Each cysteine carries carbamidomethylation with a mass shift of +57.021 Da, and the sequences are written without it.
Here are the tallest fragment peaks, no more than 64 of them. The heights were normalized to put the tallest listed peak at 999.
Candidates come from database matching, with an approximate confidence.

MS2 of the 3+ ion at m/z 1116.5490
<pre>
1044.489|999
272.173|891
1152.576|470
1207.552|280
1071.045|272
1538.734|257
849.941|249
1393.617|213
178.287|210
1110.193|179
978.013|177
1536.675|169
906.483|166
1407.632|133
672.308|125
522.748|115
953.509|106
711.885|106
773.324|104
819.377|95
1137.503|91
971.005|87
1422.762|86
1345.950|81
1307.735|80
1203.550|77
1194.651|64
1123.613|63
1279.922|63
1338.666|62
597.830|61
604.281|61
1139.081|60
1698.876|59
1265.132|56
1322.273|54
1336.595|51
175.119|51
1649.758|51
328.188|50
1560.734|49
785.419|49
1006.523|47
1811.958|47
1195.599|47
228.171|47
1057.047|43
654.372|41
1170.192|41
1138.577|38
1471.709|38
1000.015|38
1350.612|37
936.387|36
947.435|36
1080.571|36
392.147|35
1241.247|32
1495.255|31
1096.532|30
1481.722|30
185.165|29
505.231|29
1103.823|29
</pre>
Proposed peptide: VKPIRDEDGLAIDFEIE[Methyl]GEYPQFGNNDPR, probability 80%; or VKPIRDEDGLAIDFEIEGE[Methyl]YPQFGNNDPR, probability 5%
Species: Escherichia coli
Annotated peaks under the best match: 175.119 y1; 228.171 b2; 272.173 y2; 392.147 int(DFE); 505.231 int(IDFE); 522.748 y9++; 597.830 b11++; 604.281 y10++; 654.372 b12++; 672.308 y6; 711.885 b13++; 785.419 b14++; 819.377 y7; 849.941 b15++; 906.483 b16++; 947.435 y8; 953.509 b8; 978.013 b17++; 1006.523 b18++; 1044.489 y9; 1071.045 b19++; 1123.613 b10; 1152.576 b20++; 1194.651 b11; 1207.552 y10; 1265.132 b22++; 1307.735 b12; 1336.595 y11; 1338.666 b23++; 1393.617 y12; 1422.762 b13; 1536.675 y13; 1538.734 b27++; 1560.734 y27++; 1649.758 y14; 1698.876 b15; 1811.958 b16

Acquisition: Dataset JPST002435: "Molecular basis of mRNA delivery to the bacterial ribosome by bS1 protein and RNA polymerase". The sample was taken from Escherichia coli. Sample conditions: fraction: peptide SEC fraction 6. Enzyme used for proteolysis: trypsin. The fragmentation method was HCD, and the measurements were made on Orbitrap Fusion Lumos.